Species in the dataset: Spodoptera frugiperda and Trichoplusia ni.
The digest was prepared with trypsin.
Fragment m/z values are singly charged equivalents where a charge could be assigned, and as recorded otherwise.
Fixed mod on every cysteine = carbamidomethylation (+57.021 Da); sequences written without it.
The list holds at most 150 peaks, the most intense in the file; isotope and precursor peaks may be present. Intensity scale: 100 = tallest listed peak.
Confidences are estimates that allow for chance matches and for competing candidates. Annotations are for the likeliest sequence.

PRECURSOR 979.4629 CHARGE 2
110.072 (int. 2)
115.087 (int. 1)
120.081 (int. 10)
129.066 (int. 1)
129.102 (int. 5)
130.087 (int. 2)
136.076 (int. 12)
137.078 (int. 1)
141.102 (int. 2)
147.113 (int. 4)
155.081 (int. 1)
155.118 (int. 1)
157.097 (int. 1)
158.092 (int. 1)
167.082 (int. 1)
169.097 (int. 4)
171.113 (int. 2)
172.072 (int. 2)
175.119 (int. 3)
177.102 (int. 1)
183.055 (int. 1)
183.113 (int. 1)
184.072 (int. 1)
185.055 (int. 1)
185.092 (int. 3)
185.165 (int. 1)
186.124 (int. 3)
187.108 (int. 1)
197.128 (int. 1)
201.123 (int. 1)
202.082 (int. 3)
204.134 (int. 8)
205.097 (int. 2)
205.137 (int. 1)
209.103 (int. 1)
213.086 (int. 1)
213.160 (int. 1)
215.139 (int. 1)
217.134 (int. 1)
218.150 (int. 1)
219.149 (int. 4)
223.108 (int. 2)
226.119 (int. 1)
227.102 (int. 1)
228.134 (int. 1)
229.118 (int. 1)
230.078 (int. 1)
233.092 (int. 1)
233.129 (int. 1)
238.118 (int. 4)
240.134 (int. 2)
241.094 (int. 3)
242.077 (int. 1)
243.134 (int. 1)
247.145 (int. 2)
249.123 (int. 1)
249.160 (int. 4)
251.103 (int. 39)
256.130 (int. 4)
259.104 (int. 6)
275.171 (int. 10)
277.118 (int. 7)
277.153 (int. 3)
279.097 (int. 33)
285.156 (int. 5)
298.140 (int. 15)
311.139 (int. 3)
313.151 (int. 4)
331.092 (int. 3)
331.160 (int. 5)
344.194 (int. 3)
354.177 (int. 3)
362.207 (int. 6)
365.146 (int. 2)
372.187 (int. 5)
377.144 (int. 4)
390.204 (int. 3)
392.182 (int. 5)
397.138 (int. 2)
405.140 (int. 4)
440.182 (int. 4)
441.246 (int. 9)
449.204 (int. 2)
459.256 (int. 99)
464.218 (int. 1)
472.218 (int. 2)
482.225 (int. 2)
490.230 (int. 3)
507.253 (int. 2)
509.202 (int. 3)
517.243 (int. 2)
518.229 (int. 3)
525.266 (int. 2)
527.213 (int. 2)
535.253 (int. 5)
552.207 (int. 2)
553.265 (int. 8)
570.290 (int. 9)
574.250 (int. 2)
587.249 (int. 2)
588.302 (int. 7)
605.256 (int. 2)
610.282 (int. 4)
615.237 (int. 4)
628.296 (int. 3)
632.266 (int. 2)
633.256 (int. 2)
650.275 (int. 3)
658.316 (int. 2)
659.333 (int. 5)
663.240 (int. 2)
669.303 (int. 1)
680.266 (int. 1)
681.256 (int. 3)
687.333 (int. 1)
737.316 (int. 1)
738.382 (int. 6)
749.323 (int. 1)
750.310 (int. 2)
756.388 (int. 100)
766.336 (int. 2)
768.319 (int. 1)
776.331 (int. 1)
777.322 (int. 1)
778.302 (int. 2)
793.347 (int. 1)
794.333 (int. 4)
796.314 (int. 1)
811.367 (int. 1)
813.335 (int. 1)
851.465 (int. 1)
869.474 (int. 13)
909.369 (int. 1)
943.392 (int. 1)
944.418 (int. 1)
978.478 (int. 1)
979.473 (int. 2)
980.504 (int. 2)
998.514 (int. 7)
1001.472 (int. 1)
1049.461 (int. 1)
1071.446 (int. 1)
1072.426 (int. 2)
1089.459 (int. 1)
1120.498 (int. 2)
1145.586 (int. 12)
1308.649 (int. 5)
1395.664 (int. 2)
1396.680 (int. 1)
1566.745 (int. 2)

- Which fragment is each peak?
  756.388 y(8), 459.256 y(5), 251.103 a(2), 279.097 b(2), 298.140 internal PAE, 869.474 y(9), 1145.586 y(11), 136.076 Y immonium, 275.171 y(3), 120.081 F immonium, 570.290 y(6)-H2O, 441.246 y(5)-H2O, 553.265 internal YFEI, 204.134 y(2), 998.514 y(10), 588.302 y(6), 277.118 internal FE, 362.207 y(4), 259.104 internal GNS, 738.382 y(8)-H2O, 129.102 y(1)-H2O, 659.333 y(7), 392.182 b(3), 285.156 internal IGN, 372.187 internal IGNS, 1308.649 y(12), 256.130 internal PSA, 169.097 internal PA, 249.160 internal YI-CO, 238.118 internal PSA-H2O, 313.151 internal PSAG, 440.182 internal YFE, 147.113 y(1), 202.082 internal NS, 277.153 internal YI, 390.204 internal FEI, 650.275 b(6), 311.139 internal YF, 344.194 y(4)-H2O, 186.124 y(2)-H2O, 241.094 internal GNS-H2O, 185.092 internal PS, 527.213 internal SYFE, 482.225 internal PAEPS, 449.204 b(4), 632.266 b(6)-H2O, 172.072 internal GN, 1072.426 b(9)-NH3, 365.146 internal NSY, 633.256 b(6)-NH3, 130.087 y(1)-NH3, 171.113 internal IG, 1566.745 y(15), 141.102 internal PA-CO, 215.139 internal EI-CO, 243.134 internal EI, 796.314 b(7)-NH3, 167.082 internal PS-H2O, 943.392 b(8)-NH3, 227.102 internal EP, 249.123 internal FE-CO, 851.465 y(9)-H2O, 1089.459 b(9), 137.078 Y immonium+i, 205.137 y(2)+i, 813.335 b(7), 1071.446 b(9)-H2O, 187.108 y(2)-NH3, 157.097 internal PS-CO, 129.066 internal AG, 184.072 internal NS-H2O

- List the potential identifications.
  DYIGNSYFEIPAEPSAGK (99%)

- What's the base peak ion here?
  m/z 756.388, ion y(8), the last 8 residues (PAEPSAGK), charge 1+.

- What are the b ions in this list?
  b2, b3, b4, b6, b7 and b9.